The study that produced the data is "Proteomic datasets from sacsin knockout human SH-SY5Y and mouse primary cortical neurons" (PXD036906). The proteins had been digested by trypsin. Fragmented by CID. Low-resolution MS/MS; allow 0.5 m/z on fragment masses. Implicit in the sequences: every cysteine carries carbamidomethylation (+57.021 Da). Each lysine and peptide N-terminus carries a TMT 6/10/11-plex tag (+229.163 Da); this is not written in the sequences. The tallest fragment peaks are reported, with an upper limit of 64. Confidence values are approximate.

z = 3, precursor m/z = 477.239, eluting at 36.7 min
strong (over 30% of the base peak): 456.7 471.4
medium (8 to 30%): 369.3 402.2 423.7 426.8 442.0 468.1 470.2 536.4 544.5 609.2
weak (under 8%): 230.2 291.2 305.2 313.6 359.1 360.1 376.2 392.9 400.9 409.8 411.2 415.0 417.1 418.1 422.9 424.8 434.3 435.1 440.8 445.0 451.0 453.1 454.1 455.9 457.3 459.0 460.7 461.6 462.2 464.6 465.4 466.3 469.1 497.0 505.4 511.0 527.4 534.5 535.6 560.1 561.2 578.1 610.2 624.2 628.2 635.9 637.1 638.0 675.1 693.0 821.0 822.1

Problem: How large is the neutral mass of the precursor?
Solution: In daltons, 1428.695, from (m/z − 1.00728) × 3.

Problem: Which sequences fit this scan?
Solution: EIHQDW(diox)ANR - very likely

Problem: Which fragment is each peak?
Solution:
b1	359.1
b4 2+	369.3
y6-H2O 2+	402.2
b5 2+	426.8
parent-H2O 3+	471.4
y8 2+	536.4
y4	578.1
b3	609.2
b3 13C	610.2

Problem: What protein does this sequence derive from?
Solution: Protein BRICK1 (Brk1, Q91VR8), residues 11 to 19.

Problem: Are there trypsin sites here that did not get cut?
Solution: Missed sites: 0.